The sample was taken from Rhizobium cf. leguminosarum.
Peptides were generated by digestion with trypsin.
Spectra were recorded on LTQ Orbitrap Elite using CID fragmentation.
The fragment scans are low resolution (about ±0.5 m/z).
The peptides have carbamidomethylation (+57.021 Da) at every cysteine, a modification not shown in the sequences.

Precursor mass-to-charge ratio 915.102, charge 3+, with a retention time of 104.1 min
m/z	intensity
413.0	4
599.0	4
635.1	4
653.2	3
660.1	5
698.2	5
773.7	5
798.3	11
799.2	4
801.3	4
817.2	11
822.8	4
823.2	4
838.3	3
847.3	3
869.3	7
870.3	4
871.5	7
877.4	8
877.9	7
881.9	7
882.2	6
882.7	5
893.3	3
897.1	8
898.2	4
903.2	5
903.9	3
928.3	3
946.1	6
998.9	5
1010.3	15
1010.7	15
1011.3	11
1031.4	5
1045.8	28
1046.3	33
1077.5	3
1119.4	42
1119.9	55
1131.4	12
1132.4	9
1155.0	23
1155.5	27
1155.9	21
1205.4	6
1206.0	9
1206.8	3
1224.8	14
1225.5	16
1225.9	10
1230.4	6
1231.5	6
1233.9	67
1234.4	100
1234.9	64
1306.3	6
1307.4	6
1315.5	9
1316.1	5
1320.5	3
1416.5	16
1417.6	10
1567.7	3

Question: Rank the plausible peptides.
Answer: IYGTAFAEQSELDNYLHMLAEAEK
Est. probability: 99%

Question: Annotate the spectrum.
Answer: y22++ at 1233.9 | y19++ at 1119.9 | y18++ at 1046.3 | y20++ at 1155.5 | y17++ at 1010.7 | y22-H2O+++ at 817.2 | y21-H2O+++ at 798.3 | y21++ at 1206.0 | y23++ at 1315.5 | y23+++ at 877.4 | y15++ at 881.9 | y16++ at 946.1 | y8 at 928.3 | b6 at 653.2